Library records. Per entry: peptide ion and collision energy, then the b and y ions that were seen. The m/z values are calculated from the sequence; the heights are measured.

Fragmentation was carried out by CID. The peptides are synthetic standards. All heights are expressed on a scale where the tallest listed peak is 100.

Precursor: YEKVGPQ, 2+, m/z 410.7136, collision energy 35
147.076(4.0) (y1)
244.129(6.0) (y2)
264.661(40.0) (y5++)
293.113(49.0) (b2)
301.151(9.0) (y3)
400.219(8.0) (y4)
421.208(2.0) (b3)
520.277(7.0) (b4)
528.314(100.0) (y5)
577.298(4.0) (b5)
657.357(16.0) (y6)
674.351(3.0) (b6)

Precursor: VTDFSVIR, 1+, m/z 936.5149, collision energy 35
288.203(2.0) (y2)
316.150(4.0) (b3)
387.271(1.0) (y3)
463.219(1.0) (b4)
474.303(2.0) (y4)
550.251(1.0) (b5)
621.372(100.0) (y5)
649.319(1.0) (b6)
736.399(4.0) (y6)

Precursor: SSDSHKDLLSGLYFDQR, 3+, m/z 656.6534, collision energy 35
257.598(2.0) (b5++)
283.140(1.0) (y4++)
303.178(32.0) (y2)
364.672(5.0) (y5++)
377.130(2.0) (b4)
379.159(2.0) (b7++)
418.204(13.0) (y3)
421.214(6.0) (y6++)
435.701(5.0) (b8++)
449.725(2.0) (y7++)
492.243(40.0) (b9++)
493.241(9.0) (y8++)
514.189(7.0) (b5)
535.759(28.0) (b10++)
549.783(3.0) (y9++)
564.270(21.0) (b11++)
565.273(61.0) (y4)
606.325(1.0) (y10++)
620.812(59.0) (b12++)
642.284(4.0) (b6)
663.838(1.0) (y11++)
702.344(27.0) (b13++)
728.336(100.0) (y5)
757.311(2.0) (b7)
775.878(19.0) (b14++)
796.415(7.0) (y13++)
833.391(59.0) (b15++)
839.931(6.0) (y14++)
841.420(12.0) (y6)
870.395(7.0) (b8)
897.421(10.0) (b16++)
898.442(24.0) (y7)
940.961(2.0) (y16++)
983.479(14.0) (b9)
985.474(31.0) (y8)
1070.511(5.0) (b10)
1098.558(3.0) (y9)
1127.533(4.0) (b11)
1240.617(3.0) (b12)

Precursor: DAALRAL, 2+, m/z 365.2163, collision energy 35
132.102(3.0) (y1)
187.071(49.0) (b2)
203.139(4.0) (y2)
258.108(42.0) (b3)
272.184(6.0) (y5++)
299.669(2.0) (b6++)
307.703(4.0) (y6++)
359.240(27.0) (y3)
371.193(7.0) (b4)
472.324(71.0) (y4)
527.294(5.0) (b5)
543.361(100.0) (y5)
598.331(6.0) (b6)

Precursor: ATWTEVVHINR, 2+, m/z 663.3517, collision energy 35
289.162(13.0) (y2)
359.171(1.0) (b3)
369.224(4.0) (y6++)
402.246(25.0) (y3)
433.746(4.0) (y7++)
460.219(19.0) (b4)
484.270(17.0) (y8++)
519.274(1.0) (b9++)
539.305(100.0) (y4)
576.296(5.0) (b10++)
577.309(72.0) (y9++)
589.262(16.0) (b5)
627.833(18.0) (y10++)
638.373(73.0) (y5)
688.330(15.0) (b6)
737.442(56.0) (y6)
787.398(9.0) (b7)
866.484(46.0) (y7)
924.457(22.0) (b8)
967.532(40.0) (y8)
1037.542(18.0) (b9)
1151.584(26.0) (b10)
1153.611(7.0) (y9)

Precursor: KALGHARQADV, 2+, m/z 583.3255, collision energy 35
313.223(3.0) (b3)
370.245(4.0) (b4)
398.707(4.0) (y7++)
427.217(7.0) (y8++)
431.754(1.0) (b8++)
432.209(3.0) (y4)
467.272(20.0) (b9++)
483.759(28.0) (y9++)
507.304(7.0) (b5)
519.278(48.0) (y10++)
524.786(100.0) (b10++)
578.341(2.0) (b6)
588.310(2.0) (y5)
659.347(10.0) (y6)
734.442(8.0) (b7)
796.406(8.0) (y7)
853.427(17.0) (y8)
966.512(13.0) (y9)
1037.549(7.0) (y10)

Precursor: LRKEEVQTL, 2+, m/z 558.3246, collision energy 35
233.150(36.0) (y2)
270.192(9.3) (b2)
328.690(1.3) (b5++)
361.208(10.7) (y3)
378.224(8.0) (b6++)
398.287(9.3) (b3)
442.253(54.7) (b7++)
460.277(5.3) (y4)
492.777(100.0) (b8++)
501.783(54.7) (y8++)
527.330(25.3) (b4)
589.319(2.7) (y5)
656.373(29.3) (b5)
755.441(69.3) (b6)
846.457(8.0) (y7)
883.500(89.4) (b7)